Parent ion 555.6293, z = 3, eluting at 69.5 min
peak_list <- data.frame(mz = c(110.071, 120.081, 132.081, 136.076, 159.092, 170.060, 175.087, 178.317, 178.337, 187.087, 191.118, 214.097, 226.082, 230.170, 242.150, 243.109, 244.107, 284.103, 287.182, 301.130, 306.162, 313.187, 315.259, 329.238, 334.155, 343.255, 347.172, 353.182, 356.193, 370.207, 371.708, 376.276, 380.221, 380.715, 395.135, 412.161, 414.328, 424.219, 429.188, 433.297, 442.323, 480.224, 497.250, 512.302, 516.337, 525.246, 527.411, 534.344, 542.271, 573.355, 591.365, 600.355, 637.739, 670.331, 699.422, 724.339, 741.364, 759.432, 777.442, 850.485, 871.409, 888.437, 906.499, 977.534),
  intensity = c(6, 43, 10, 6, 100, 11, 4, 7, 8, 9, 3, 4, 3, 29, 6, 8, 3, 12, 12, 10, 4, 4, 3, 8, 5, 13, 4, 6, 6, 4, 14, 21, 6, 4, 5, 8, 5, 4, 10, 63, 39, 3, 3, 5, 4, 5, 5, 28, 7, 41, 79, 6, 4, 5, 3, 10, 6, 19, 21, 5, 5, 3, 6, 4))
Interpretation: WNQLQAFWGTGK(tmt) (99%)
Mods: a TMT 6/10/11-plex tag on K12
Calculated mass: 1663.8674 Da
Error: -0.8 ppm
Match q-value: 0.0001
Organism: Homo sapiens
Measured neutral mass: 1663.866 Da
Stretches of unproven order: W1-N2
Assignments: immonium F 120.08, immonium W 159.09, tag ion 230.17, QL internal 242.15, NQ internal 243.11, WG internal 244.11, b2-NH3 284.10, y4-H2O^2+ 287.18, b2 301.13, FW-CO internal 306.16, LQA internal 313.19, FW internal 334.16, QAF internal 347.17, NQL internal 356.19, QLQ internal 370.21, y1 376.28, y5-H2O^2+ 380.22, y5-NH3^2+ 380.72, b3-NH3 412.16, b3 429.19, y2 433.30, y3-H2O 516.34, b4-NH3 525.25, y3 534.34, b4 542.27, y4-H2O 573.36, y4 591.37, b5 670.33, b6-NH3 724.34, b6 741.36, y5-H2O 759.43, y5 777.44, b7-NH3 871.41, b7 888.44, y6-H2O 906.50, y7-H2O 977.53

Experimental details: Organism: Homo sapiens. Sample details: material: cultured cells. The protease here was trypsin. The instrument in this experiment was Orbitrap Fusion Lumos; ions were fragmented by HCD.